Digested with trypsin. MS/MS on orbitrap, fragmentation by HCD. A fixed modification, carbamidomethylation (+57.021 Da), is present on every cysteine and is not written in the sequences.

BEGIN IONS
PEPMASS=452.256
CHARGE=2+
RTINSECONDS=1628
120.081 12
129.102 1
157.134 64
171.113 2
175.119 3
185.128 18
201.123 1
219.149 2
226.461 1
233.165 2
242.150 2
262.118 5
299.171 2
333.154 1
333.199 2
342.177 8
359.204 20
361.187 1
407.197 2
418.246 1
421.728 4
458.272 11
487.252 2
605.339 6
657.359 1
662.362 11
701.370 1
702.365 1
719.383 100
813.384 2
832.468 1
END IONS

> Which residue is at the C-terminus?
Arginine, written R.

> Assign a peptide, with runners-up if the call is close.
ALGGFVPSR 0.99

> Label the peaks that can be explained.
immonium F 120.081, a2 157.134, int. LG 171.113, y1 175.119, b2 185.128, b3 242.150, int. GGF 262.118, b4 299.171, y3-NH3 342.177, y3 359.204, int. GGFV 361.187, y4 458.272, y5 605.339, y6 662.362, y7-H2O 701.370, y7 719.383, y8 832.468

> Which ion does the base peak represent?
Assignment for m/z 719.383: y7, i.e. the last 7 residues (GGFVPSR), charge 1+.

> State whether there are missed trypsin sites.
Missed sites: 0.

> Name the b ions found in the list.
b2, b3 and b4.